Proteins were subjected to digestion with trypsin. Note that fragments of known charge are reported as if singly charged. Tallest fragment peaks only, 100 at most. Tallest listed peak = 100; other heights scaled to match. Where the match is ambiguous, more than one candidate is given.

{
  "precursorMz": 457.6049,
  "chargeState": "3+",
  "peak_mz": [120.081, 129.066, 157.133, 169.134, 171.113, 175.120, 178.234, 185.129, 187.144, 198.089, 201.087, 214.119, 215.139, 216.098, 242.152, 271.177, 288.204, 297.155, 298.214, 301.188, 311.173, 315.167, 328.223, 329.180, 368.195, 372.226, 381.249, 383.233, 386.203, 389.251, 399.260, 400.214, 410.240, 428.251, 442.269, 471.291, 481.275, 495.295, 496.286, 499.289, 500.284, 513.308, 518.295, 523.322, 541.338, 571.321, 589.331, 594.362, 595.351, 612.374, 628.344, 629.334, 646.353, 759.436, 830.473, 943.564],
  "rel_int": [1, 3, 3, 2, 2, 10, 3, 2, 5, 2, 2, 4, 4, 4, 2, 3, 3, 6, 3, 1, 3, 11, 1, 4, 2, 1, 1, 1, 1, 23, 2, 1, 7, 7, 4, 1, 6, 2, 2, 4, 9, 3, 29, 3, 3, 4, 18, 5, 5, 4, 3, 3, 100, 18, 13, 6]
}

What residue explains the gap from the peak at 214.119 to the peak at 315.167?
The gap equals 101.048 and corresponds to threonine (T), which has a residue mass of 101.048.

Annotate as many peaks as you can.
y1 +R = 175.12; y2 +I = 288.20; y3 +T = 389.25; y4 +E = 518.30; y5 +A = 589.33; y6 +G = 646.35; y7 +L = 759.44; y8 +A = 830.47; y9 +I = 943.56; b2 +VN = 214.12; b3 +T = 315.17; b4 +L = 428.25; b5 +I = 541.34; b6 +A = 612.37; y2-NH3 = 271.18; y3-NH3 = 372.23; y4-H2O = 500.28; y5-H2O = 571.32; y6-H2O = 628.34; b3-H2O = 297.16; b4-H2O = 410.24; b5-H2O = 523.32; b6-H2O = 594.36; b6-NH3 = 595.35; internal GA = 129.07; internal IA-CO = 157.13; internal LG = 171.11; internal IA = 185.13; internal TL-CO = 187.14; internal NT-H2O = 198.09; internal AE = 201.09; internal TL = 215.14; internal NT = 216.10; internal ALG = 242.15; internal LIA = 298.21; internal NTL-H2O = 311.17; internal TLI = 328.22; internal NTL = 329.18; internal TLIA = 399.26; internal NTLI = 442.27

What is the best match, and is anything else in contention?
{"VNTLIALGAETIR": "99%"}

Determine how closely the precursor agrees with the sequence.
Referenced to the computed m/z of 457.6049, the error is 0.0 ppm.